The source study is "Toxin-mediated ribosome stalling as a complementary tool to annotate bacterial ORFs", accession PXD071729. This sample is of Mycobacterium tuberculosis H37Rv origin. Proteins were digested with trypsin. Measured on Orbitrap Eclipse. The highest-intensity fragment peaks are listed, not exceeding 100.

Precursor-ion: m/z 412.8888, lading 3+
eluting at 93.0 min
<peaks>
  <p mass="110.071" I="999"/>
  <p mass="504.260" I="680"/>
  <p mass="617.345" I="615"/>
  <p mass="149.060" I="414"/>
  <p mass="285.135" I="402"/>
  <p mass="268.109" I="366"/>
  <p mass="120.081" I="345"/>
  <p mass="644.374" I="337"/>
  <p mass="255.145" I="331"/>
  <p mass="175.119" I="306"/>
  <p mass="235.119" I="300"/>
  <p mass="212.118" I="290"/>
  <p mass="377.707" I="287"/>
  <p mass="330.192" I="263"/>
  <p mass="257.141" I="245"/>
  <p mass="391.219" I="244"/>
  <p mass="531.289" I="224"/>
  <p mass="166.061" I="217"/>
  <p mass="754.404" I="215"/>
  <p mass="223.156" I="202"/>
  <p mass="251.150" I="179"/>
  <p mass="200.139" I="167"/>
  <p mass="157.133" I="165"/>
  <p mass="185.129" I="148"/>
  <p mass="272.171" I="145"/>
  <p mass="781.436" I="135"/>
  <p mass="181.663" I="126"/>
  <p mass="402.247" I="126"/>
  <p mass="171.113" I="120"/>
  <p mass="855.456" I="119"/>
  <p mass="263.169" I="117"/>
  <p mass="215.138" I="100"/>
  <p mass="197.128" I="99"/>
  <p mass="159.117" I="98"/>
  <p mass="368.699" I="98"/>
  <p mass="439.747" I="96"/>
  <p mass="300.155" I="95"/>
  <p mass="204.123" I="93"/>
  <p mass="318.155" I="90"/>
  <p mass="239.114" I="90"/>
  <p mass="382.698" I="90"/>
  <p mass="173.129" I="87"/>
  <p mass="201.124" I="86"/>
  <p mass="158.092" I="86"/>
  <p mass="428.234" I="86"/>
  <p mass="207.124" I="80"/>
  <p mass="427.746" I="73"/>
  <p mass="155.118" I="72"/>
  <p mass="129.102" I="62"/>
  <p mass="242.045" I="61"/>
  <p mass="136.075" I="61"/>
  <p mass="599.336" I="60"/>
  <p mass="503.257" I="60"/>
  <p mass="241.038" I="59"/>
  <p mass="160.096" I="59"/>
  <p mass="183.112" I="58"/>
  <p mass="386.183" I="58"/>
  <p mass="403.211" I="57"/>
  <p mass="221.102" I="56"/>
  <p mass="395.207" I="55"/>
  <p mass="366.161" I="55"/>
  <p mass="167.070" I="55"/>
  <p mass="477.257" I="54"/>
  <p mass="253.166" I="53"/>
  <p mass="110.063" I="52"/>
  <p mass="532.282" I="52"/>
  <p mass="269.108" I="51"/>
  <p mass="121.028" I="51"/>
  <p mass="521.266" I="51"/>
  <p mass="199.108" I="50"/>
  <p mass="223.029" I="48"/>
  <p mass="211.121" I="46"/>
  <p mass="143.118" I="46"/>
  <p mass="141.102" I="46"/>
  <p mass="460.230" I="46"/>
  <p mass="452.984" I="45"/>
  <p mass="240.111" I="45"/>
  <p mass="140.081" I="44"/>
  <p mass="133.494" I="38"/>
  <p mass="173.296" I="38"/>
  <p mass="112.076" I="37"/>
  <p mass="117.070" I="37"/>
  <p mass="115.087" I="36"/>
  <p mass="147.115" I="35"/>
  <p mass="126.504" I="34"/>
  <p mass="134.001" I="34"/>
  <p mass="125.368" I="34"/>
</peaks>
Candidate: NIMPHLEGLGR (prob. 99%)
Modifications: none
Chemical formula: C53H89N17O15S
Monoisotopic mass: 1235.6445 Da
Precursor mass error: +0.1 ppm
Cleavages seen: 6 of 10
From protein: Haloalkane dehalogenase 3 (dhaA, P9WMR9)
Species: Mycobacterium tuberculosis
Precursor neutral mass: 1235.645 Da
Stretches of unproven order: N1-M3, G8-G10
Marked peaks: immonium H 110.071; y1-17 158.092; y1 175.119; a2 200.139; y5-18^2+ 257.141; int LEG 300.155; int MPH 366.161; y7^2+ 391.219; y4 402.247; y8^2+ 439.747; y5 531.289; y6 644.374; y7 781.436